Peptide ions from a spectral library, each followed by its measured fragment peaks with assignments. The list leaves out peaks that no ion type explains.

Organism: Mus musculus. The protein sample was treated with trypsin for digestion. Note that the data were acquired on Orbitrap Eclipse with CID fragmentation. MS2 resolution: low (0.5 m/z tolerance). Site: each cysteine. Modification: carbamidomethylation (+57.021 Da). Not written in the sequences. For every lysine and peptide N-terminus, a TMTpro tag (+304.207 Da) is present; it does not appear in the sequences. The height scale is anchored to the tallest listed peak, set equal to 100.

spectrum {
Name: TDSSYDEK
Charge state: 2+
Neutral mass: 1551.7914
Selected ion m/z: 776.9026
406.33 15 "b1"
451.38 27 "y1"
521.22 57 "b2"
562.40 16 "y2-H2O"
580.35 63 "y2"
608.39 5 "b3"
695.27 20 "b4 or y3"
767.83 26 "prec-H2O++"
858.37 15 "b5 or y4"
973.46 100 "b6"
1032.50 69 "y6"
1033.44 11 "y6 isotope"
1102.50 33 "b7"
1147.43 31 "y7"
}
Probability correct: 99%